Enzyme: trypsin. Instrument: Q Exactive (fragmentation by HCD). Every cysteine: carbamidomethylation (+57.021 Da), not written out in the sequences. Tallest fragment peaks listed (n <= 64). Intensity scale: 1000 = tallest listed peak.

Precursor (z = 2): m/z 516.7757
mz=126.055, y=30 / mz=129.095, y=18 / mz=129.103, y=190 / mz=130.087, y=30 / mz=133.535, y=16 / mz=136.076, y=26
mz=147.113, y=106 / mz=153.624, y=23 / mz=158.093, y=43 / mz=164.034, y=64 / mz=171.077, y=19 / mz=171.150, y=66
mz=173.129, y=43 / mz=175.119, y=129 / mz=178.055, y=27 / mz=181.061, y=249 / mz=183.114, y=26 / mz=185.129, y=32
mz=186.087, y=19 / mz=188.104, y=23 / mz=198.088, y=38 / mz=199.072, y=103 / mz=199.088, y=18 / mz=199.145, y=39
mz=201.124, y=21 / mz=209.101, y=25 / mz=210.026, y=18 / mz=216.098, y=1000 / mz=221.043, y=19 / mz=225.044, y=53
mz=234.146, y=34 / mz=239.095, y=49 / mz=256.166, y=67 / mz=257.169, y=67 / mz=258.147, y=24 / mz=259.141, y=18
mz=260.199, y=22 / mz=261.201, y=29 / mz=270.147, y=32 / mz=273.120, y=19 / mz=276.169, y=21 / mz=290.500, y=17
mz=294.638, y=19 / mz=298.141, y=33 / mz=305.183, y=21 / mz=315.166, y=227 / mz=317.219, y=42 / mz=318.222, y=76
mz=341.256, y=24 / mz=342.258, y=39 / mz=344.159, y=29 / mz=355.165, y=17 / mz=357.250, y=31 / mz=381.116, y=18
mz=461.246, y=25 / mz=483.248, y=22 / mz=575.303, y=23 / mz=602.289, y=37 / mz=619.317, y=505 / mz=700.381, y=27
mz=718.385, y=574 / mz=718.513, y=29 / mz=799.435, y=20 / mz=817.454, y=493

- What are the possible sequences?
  {"SQVVTGNATR": "99%"}

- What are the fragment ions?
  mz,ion
158.093,y1-NH3
171.150,internal VV-CO
173.129,internal VT-CO
175.119,y1
183.114,internal VT-H2O
186.087,internal NA
188.104,a2
198.088,b2-H2O
199.072,b2-NH3
199.145,internal VV
201.124,internal VT
216.098,b2
258.147,internal VTG
259.141,y2-NH3
273.120,internal TGN
276.169,y2
298.141,b3-NH3
315.166,b3
344.159,internal TGNA
461.246,y4
602.289,y6-NH3
619.317,y6
700.381,y7-H2O
718.385,y7
817.454,y8

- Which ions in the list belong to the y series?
  y1, y2, y4, y6, y7 and y8.

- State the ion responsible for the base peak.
  Ion: b2. m/z: 216.098. Corresponds to the first 2 residues (SQ), charge 1+.

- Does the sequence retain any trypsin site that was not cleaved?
  The peptide contains none.

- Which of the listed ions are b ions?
  b2 and b3.